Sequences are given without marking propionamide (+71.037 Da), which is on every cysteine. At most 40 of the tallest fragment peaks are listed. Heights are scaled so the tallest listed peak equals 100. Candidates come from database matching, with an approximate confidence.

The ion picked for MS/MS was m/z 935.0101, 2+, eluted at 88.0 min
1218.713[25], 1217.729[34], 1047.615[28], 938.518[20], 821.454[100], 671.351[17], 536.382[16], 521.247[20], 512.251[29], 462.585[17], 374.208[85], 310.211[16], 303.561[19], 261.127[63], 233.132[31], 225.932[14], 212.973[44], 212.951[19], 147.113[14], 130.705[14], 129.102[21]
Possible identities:
- M[Oxidation]LLM[Oxidation]MGLLLPLVYAMK (75%)
- M[Oxidation]LLMM[Oxidation]GLLLPLVYAMK (25%)
From protein: Cytochrome c1, heme protein, mitochondrial (CYC1, P00125) | Taxon: Bos taurus
Identified fragments (top candidate):
129.102	y1-H2O
147.113	y1
233.132	a2
261.127	b2
310.211	b3-CH4SO
374.208	b3
512.251	y4
521.247	b4
821.454	y7
1047.615	y9
1217.729	y11

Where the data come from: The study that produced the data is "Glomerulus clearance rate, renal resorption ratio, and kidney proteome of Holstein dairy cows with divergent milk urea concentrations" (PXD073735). Material from Bos taurus was analysed. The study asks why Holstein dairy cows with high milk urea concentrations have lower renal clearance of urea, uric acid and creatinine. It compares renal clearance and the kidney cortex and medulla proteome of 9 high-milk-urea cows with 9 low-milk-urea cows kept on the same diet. The sample: strain: German Holstein; material: kidney cortex and medulla; medium: total mixed ration, 15% crude protein. The protease used was trypsin. Measured on Q Exactive HF.